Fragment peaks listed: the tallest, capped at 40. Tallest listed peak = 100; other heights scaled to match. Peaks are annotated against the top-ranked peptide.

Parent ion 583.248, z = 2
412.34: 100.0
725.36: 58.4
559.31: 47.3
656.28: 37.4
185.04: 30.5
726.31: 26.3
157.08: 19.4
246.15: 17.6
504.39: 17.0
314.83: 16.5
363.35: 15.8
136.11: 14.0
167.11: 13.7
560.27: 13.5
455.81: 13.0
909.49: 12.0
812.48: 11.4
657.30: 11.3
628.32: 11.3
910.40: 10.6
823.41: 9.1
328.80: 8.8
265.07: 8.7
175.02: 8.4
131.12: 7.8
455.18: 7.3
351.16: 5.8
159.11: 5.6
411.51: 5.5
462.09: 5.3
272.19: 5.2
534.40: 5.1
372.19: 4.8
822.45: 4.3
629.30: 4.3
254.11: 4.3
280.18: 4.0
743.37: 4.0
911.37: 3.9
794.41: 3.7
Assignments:
175.02 → y1
246.15 → y2
559.31 → y5
280.18 → y5^2+
726.31 → y6
823.41 → y7
412.34 → y7^2+
910.40 → y8
455.81 → y8^2+
504.39 → y9^2+
159.11 → b2
157.08 → y1-18
628.32 → y6-98
314.83 → y6-98^2+
725.36 → y7-98
363.35 → y7-98^2+
812.48 → y8-98
909.49 → y9-98
822.45 → b9-98
131.12 → a2
560.27 → y5 iso1
629.30 → y6-98 iso1
911.37 → y8 iso1
Peptide: ASPSPS(ph)PSEAR
How sure: 98%
Runners-up: -
Mods: phosphorylation on S6; Molecular formula: C44H73N14O21P; Theoretical neutral mass: 1164.4812 Da; Intensity explained: 71%; Bonds covered: 7 of 10; Protein: Proline-rich transmembrane protein 2 (Prrt2, E9PUL5); Position in protein: 97-107; Organism: Mus musculus; Measured neutral mass: 1164.481 Da; Residues the ladder does not order: A1-S2, P7-E9

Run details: The material is from Mus musculus. Instrument: Orbitrap Fusion Lumos. Fragments were measured at unit resolution, so match them within 0.5 m/z.